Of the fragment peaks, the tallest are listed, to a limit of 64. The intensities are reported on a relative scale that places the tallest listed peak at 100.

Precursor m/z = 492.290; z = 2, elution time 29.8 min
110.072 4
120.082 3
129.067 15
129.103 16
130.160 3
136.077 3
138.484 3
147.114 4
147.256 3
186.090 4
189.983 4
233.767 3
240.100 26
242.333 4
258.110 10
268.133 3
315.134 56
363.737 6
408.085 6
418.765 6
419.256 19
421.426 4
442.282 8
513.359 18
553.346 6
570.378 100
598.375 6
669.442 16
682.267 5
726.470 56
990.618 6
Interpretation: (ac)-SQGVGPIRK
Match probability: 99%
Modified residues: acetylation on the N-terminus | Share of listed intensity explained: 79% | Protein: Golgi-associated PDZ and coiled-coil motif-containing protein (GOPC, Q9HD26) | Organism: Homo sapiens
Ion assignments: 129.103 is y1-H2O+, 147.114 is y1+, 186.090 is int. QG, 240.100 is b2-H2O+, 258.110 is b2+, 315.134 is b3+, 363.737 is y7++, 419.256 is y8-NH3++, 513.359 is y4+, 553.346 is y5-NH3+, 570.378 is y5+, 669.442 is y6+, 726.470 is y7+

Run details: The sample was sourced from Homo sapiens. Peptides were produced with trypsin as the protease. The fragments were produced by HCD.